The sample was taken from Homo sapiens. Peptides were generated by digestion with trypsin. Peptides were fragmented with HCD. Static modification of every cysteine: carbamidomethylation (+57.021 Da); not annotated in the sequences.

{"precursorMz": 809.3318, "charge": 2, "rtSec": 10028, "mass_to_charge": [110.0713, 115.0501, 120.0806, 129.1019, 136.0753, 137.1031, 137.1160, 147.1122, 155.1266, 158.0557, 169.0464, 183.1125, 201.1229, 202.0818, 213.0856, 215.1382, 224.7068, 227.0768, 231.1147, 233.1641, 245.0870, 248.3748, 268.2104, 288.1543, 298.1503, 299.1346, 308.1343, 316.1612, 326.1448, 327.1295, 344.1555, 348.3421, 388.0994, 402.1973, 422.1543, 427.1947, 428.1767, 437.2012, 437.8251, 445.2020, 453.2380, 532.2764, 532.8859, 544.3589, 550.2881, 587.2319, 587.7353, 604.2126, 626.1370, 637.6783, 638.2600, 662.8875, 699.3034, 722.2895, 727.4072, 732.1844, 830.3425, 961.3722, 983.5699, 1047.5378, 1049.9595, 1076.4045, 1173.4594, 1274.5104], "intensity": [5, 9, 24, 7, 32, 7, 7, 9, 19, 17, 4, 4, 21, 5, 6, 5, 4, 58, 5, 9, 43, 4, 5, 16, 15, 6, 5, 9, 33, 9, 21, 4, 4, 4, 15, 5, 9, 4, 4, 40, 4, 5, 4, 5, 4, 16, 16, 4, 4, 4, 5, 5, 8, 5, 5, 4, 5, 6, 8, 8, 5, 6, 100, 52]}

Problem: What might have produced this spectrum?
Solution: (+43.01)-NSVTPDMMEEMYK, probability 99%

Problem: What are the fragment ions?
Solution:
m/z 147.1122: y1
m/z 699.3034: y5
m/z 830.3425: y6
m/z 961.3722: y7
m/z 1076.4045: y8
m/z 1173.4594: y9
m/z 587.2319: y9^2+
m/z 1274.5104: y10
m/z 158.0557: b1
m/z 245.0870: b2
m/z 344.1555: b3
m/z 445.2020: b4
m/z 129.1019: y1-18
m/z 722.2895: y12-17^2+
m/z 227.0768: b2-18
m/z 326.1448: b3-18
m/z 327.1295: b3-17
m/z 427.1947: b4-18
m/z 428.1767: b4-17
m/z 316.1612: a3
m/z 183.1125: internal VT-18
m/z 201.1229: internal VT
m/z 213.0856: internal PD
m/z 288.1543: internal SVT
m/z 604.2126: internal PDMME
m/z 136.0753: Y immonium
m/z 587.7353: y9^2+ M+1